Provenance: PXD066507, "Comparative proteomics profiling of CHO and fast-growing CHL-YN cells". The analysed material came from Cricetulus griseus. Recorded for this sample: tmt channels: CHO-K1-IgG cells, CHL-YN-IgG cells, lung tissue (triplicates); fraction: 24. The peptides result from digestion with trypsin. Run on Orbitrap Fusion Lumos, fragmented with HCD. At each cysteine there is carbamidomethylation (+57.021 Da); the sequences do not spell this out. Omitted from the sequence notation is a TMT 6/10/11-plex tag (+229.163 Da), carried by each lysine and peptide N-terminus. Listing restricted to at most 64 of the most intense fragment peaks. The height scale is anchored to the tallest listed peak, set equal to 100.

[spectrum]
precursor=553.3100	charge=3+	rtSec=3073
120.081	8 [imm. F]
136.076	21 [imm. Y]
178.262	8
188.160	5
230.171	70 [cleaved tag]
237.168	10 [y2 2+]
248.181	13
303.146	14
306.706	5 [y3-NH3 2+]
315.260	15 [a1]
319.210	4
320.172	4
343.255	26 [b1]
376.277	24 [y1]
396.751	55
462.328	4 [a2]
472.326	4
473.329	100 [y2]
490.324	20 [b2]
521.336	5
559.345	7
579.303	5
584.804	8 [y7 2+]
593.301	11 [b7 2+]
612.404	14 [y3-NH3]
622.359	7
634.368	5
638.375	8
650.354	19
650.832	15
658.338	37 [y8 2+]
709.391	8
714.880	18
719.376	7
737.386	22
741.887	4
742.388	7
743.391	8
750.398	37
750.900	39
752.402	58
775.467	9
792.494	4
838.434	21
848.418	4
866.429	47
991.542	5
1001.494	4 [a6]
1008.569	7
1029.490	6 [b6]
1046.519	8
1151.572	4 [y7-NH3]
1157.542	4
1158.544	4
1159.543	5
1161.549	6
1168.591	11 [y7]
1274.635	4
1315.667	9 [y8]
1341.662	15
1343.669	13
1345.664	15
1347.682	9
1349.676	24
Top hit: LFYTCDRPK [98%]
Calculated mass: 1656.9063 Da
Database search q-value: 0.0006
Order taken from the database: Y3-D6